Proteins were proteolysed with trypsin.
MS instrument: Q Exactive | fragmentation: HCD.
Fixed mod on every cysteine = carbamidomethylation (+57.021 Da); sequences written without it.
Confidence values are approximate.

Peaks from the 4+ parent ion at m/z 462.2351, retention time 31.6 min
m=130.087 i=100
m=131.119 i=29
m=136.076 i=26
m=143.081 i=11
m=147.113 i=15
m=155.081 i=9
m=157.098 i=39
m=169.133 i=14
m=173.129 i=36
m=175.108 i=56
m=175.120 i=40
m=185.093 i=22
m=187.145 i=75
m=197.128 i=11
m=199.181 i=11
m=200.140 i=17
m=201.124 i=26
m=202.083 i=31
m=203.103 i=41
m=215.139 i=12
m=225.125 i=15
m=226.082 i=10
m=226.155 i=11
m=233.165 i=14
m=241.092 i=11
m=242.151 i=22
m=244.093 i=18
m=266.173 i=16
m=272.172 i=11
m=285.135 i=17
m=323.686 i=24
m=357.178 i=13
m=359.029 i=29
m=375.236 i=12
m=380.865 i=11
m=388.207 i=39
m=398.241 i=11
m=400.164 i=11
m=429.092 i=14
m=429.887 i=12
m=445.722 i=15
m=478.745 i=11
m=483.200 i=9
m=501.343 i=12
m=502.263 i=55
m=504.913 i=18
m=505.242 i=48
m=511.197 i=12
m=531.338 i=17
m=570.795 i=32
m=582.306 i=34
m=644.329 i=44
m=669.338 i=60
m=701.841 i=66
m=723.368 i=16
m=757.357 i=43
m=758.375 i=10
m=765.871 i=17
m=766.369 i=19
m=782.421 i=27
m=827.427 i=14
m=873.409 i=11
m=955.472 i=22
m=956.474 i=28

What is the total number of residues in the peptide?
The peptide has 15 residues.

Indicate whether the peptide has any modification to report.
No, none to report.

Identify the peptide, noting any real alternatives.
TTLQDFHLDEDRTVR
Estimated confidence: 99%
Competing matches: none

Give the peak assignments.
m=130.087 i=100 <unassigned>
m=131.119 i=29 <unassigned>
m=136.076 i=26 <unassigned>
m=143.081 i=11 <unassigned>
m=147.113 i=15 <unassigned>
m=155.081 i=9 <unassigned>
m=157.098 i=39 <unassigned>
m=169.133 i=14 <unassigned>
m=173.129 i=36 <unassigned>
m=175.108 i=56 <a2>
m=175.120 i=40 <y1>
m=185.093 i=22 <b2-H2O>
m=187.145 i=75 <unassigned>
m=197.128 i=11 <unassigned>
m=199.181 i=11 <unassigned>
m=200.140 i=17 <unassigned>
m=201.124 i=26 <unassigned>
m=202.083 i=31 <unassigned>
m=203.103 i=41 <b2>
m=215.139 i=12 <unassigned>
m=225.125 i=15 <unassigned>
m=226.082 i=10 <unassigned>
m=226.155 i=11 <unassigned>
m=233.165 i=14 <unassigned>
m=241.092 i=11 <unassigned>
m=242.151 i=22 <unassigned>
m=244.093 i=18 <unassigned>
m=266.173 i=16 <y4^2>
m=272.172 i=11 <unassigned>
m=285.135 i=17 <unassigned>
m=323.686 i=24 <y5^2>
m=357.178 i=13 <internal LQD>
m=359.029 i=29 <unassigned>
m=375.236 i=12 <y3>
m=380.865 i=11 <y9^3>
m=388.207 i=39 <y6^2>
m=398.241 i=11 <unassigned>
m=400.164 i=11 <internal DFH>
m=429.092 i=14 <unassigned>
m=429.887 i=12 <y10^3>
m=445.722 i=15 <y7^2>
m=478.745 i=11 <b8^2>
m=483.200 i=9 <unassigned>
m=501.343 i=12 <unassigned>
m=502.263 i=55 <y8^2>
m=504.913 i=18 <unassigned>
m=505.242 i=48 <unassigned>
m=511.197 i=12 <unassigned>
m=531.338 i=17 <y4>
m=570.795 i=32 <y9^2>
m=582.306 i=34 <unassigned>
m=644.329 i=44 <y10^2>
m=669.338 i=60 <unassigned>
m=701.841 i=66 <y11^2>
m=723.368 i=16 <unassigned>
m=757.357 i=43 <y12-NH3^2>
m=758.375 i=10 <y6-NH3>
m=765.871 i=17 <y12^2>
m=766.369 i=19 <y12^2 13C>
m=782.421 i=27 <unassigned>
m=827.427 i=14 <unassigned>
m=873.409 i=11 <y7-NH3>
m=955.472 i=22 <unassigned>
m=956.474 i=28 <unassigned>

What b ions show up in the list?
b2 and b8.

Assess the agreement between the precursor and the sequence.
The calculated value is m/z 462.2327, and the resulting error is +5.2 ppm.

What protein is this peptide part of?
Pigment epithelium-derived factor (Serpinf1, P97298), residues 225 to 239.